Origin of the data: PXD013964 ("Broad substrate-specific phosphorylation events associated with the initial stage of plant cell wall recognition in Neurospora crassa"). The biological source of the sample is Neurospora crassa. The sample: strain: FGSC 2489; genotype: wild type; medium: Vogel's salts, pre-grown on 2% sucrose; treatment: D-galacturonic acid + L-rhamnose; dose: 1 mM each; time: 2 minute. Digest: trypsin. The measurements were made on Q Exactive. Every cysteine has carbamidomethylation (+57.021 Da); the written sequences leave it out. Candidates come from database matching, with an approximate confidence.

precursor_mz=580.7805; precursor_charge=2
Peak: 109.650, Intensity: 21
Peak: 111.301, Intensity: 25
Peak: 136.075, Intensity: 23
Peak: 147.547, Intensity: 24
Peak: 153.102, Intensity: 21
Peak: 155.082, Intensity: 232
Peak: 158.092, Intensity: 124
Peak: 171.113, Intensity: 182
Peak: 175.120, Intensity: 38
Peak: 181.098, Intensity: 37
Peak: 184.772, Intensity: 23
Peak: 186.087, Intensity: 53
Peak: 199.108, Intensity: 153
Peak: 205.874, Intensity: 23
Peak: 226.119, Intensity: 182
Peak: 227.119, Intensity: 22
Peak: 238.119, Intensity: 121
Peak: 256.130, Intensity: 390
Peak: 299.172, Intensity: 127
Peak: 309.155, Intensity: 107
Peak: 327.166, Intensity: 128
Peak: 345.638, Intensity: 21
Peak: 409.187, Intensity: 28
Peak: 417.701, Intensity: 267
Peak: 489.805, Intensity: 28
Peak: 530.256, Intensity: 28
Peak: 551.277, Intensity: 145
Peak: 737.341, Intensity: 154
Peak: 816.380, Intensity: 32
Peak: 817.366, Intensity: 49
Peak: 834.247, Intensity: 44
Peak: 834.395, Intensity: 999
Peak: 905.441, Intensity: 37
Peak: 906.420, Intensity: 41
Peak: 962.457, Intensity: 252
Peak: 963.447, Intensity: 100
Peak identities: 175.12 [y_1 +R], 551.28 [y_5], 737.34 [y_7 +GE], 834.40 [y_8 +P], 417.70 [y_8 2+], 905.44 [y_9 +A], 962.46 [y_10 +G], 530.26 [y_11 2+ +P], 199.11 [b_2 +TP], 256.13 [b_3 +G], 327.17 [b_4 +A], 158.09 [y_1-NH3], 816.38 [y_8-H2O], 817.37 [y_8-NH3], 409.19 [y_8-NH3 2+], 181.10 [b_2-H2O], 238.12 [b_3-H2O], 309.16 [b_4-H2O], 171.11 [a_2], 299.17 [a_4], 155.08 [int(PG)], 226.12 [int(PGA)]
Likeliest peptide: TPGAPGESTTSR, probability 99%
Modified residues: none
Matched intensity: 89%
Cleavages seen: 7 of 11
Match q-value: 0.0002
Protein: Mitochondrial phosphate carrier protein (NCU05390, Q1K8S4)
Residues: 256-267
Order taken from the database: G6-E7, S8-S11